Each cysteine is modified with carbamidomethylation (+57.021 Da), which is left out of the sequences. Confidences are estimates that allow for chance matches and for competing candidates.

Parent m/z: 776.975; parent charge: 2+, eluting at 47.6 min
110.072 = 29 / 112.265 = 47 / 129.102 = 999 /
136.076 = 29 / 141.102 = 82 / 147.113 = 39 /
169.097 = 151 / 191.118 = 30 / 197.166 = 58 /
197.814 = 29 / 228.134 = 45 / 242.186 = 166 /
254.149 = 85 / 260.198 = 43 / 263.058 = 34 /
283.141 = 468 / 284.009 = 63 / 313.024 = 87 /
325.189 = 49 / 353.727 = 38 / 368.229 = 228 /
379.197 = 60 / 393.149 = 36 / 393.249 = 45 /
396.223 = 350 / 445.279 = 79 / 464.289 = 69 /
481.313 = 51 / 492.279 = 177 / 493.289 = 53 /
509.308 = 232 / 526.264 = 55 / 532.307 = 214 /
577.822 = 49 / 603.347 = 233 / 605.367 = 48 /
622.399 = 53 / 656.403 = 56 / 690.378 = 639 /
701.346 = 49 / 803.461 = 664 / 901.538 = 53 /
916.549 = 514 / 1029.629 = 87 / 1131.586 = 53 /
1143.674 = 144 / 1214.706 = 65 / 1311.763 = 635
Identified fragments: [(147.113, "y1"), (260.198, "y2"), (445.279, "y4"), (532.307, "y5"), (603.347, "y6"), (690.378, "y7"), (803.461, "y8"), (916.549, "y9"), (1029.629, "y10"), (1143.674, "y11"), (1214.706, "y12"), (1311.763, "y13"), (242.186, "b2"), (129.102, "y1-H2O"), (393.249, "b4-NH3"), (141.102, "internal-PA-CO"), (169.097, "internal-PA"), (228.134, "internal-NL"), (283.141, "internal-PAN"), (396.223, "internal-PANL"), (509.308, "internal-PANLL")]
ID: LKPANLLISASGQLK, probability 0.99
PTMs: none | Chemical formula: C70H125N19O20 | Calculated monoisotopic mass: 1551.9348 Da | Intensity explained: 78% | Bonds covered: 12 of 14 | Measured neutral mass: 1551.935 Da | Order not shown by the fragments: L1-K2, G12-Q13

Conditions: The sample derives from Homo sapiens. The peptide ions were fragmented by HCD.